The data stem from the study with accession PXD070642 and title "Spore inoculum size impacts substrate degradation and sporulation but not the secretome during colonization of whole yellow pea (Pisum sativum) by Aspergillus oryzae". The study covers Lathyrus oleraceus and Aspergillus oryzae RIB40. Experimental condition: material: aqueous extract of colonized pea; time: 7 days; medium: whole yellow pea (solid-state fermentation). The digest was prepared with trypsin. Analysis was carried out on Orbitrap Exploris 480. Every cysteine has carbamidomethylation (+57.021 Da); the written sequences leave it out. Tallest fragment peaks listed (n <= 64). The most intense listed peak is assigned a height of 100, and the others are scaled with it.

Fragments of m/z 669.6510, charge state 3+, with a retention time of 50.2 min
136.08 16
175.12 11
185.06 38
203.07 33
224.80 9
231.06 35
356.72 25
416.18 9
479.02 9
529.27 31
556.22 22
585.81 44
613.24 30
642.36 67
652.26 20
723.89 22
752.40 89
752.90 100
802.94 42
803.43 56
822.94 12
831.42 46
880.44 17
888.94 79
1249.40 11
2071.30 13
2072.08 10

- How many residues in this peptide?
  Residue count: 18.

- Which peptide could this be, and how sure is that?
  DDDGTGYLLTEDRPNGLR
ID confidence: almost certain, 99%
Lower-ranked matches: none found

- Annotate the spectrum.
  752.90 (y13++ iso1), 752.40 (y13++), 888.94 (y16++), 642.36 (y11++), 803.43 (y14++ iso1), 831.42 (y15++), 585.81 (y10++), 802.94 (y14++), 231.06 (b2), 203.07 (a2), 529.27 (y9++), 356.72 (y6++), 723.89 (y12++), 880.44 (y16-NH3++), 136.08 (imm(Y)), 175.12 (y1)

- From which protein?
  DNA, SC010 (AO090010000562, Q2TWG9, Aspergillus oryzae), residues 161 to 178.

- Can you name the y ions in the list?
  y1, y6, y9, y10, y11, y12, y13, y14, y15 and y16.

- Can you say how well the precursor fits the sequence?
  That is an error of -1.5 ppm, since the calculated m/z is 669.6520.